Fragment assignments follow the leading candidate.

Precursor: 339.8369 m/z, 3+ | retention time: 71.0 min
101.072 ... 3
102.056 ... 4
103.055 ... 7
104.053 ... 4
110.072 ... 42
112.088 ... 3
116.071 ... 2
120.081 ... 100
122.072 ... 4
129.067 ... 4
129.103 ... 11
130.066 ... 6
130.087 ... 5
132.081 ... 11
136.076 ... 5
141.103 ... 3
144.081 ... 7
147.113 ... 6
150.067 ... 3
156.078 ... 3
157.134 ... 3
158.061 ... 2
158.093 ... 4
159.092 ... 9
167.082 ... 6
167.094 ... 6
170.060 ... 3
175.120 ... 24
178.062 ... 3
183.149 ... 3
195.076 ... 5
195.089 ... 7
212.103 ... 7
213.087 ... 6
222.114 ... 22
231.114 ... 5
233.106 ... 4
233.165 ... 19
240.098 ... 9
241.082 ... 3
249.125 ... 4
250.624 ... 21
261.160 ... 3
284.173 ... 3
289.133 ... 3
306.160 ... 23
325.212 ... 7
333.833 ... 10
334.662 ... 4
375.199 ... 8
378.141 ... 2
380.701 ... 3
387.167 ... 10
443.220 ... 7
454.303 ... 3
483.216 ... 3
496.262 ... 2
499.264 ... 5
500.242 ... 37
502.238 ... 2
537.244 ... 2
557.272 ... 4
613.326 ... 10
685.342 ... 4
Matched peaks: 101.072 a1, 104.053 immonium M, 110.072 immonium H, 112.088 immonium R-NH3, 120.081 immonium F, 158.093 y1-NH3, 167.094 internal GH-CO, 175.120 y1, 195.089 internal GH, 222.114 y3++, 233.165 internal FL-CO, 240.098 b2-H2O, 241.082 b2-NH3, 250.624 y4++, 261.160 internal FL, 289.133 y2-NH3, 306.160 y2, 333.833 p-H2O+++, 380.701 y6++, 387.167 b3-H2O, 443.220 y3, 483.216 y4-NH3, 500.242 y4, 557.272 b5-H2O, 613.326 y5
Assignment: QQ[+0.9840]FLGHMR, weak, 55%; else Q[+0.9840]QFLGHMR, weak, 40%
The fragments leave the site open.
Protein's organism: Homo sapiens
Observed mass: 1016.489 Da

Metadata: Source species: Homo sapiens. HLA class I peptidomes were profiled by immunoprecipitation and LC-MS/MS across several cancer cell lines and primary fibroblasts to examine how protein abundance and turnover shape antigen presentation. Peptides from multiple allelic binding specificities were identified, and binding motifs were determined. The sample: material: cells; extract: HLA class I bound peptides (immunoprecipitation); fraction: SCX fraction 3. Precursors were fragmented using HCD.